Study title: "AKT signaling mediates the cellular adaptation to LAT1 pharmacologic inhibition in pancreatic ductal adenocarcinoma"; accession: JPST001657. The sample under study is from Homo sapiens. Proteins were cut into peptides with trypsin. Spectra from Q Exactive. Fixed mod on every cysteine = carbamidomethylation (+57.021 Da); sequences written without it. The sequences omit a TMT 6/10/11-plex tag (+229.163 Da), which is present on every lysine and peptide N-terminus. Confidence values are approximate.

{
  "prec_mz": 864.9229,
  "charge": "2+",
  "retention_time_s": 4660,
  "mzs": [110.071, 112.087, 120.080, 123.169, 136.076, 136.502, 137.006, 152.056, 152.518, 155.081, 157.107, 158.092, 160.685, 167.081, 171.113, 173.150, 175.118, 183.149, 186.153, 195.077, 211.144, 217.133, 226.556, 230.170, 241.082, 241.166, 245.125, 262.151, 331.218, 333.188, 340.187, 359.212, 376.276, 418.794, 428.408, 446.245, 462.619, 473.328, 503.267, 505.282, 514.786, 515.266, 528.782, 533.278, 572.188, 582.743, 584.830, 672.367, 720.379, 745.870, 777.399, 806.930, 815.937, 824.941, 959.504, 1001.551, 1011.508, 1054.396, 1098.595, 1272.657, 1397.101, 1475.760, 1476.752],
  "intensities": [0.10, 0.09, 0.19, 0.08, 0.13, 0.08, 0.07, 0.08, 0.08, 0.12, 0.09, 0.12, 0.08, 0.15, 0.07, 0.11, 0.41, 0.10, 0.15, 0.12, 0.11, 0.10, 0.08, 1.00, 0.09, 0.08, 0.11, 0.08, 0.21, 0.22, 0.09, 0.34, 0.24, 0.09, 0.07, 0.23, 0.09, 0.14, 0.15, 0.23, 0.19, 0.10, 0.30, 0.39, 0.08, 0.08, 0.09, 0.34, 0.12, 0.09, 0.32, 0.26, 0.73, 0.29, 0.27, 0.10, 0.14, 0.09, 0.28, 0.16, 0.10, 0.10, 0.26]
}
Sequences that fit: {"ESSPFLS(+79.97)PLEASR": "confident, 99%"}
PTMs: phosphorylation on S7; Chemical formula: C70[13C]4H119N17[15N]O27P; Calculated mass: 1727.8334 Da; Share of listed intensity explained: 56%; Bonds covered: 8 of 12; Protein match: Solute carrier family 12 member 4 (SLC12A4, Q9UP95); Position in protein: 45-57
Identified fragments: intact tag = 230.17, p-H3PO4++ = 815.94, y1 = 175.12, b3 = 533.28, b1 = 359.21, y6 = 672.37, b5 = 777.40, y10-H3PO4 = 1098.60, b7-H3PO4 = 959.50, a3 = 505.28, b2 = 446.25, y3 = 333.19, a1 = 331.22, immonium F = 120.08, y12-H3PO4 = 1272.66, y1-NH3 = 158.09, int. PL = 211.14, y2-NH3 = 245.13, int. PL-CO = 183.15, b3-H2O = 515.27, immonium R-NH3 = 112.09, int. PLE = 340.19, y1-H2O = 157.11, y2 = 262.15